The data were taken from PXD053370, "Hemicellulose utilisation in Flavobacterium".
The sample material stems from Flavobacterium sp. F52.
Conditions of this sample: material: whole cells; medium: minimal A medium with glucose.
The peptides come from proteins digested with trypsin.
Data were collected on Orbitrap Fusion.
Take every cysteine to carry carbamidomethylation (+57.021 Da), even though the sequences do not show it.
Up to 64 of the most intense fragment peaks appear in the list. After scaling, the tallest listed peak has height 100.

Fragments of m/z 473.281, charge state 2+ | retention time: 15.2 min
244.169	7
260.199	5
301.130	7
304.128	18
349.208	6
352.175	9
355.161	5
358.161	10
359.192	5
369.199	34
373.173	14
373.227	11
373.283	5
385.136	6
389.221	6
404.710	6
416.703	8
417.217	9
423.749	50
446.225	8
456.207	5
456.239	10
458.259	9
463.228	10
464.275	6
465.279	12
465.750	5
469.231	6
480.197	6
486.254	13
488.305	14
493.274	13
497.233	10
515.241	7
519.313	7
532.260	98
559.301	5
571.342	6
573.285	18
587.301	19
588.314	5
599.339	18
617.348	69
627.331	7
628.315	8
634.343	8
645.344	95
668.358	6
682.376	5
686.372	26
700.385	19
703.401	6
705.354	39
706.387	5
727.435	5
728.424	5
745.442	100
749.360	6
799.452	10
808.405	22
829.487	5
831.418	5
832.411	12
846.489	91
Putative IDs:
#1 VTKEDILK, 0.99
Elemental formula: C42H76N10O14
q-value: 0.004
Order not shown by the fragments: none
Explained peaks:
- y2, 260.199
- KED-H2O internal, 355.161
- EDI internal, 358.161
- TKE internal, 359.192
- KED internal, 373.173
- y6(2+), 373.227
- y3, 373.283
- y7(2+), 423.749
- b4, 458.259
- parent-H2O(2+), 464.275
- KEDI internal, 486.254
- y4, 488.305
- b5, 573.285
- y5-H2O, 599.339
- y5, 617.348
- b6-H2O, 668.358
- b6, 686.372
- y6-H2O, 727.435
- y6, 745.442
- b7, 799.452
- y7, 846.489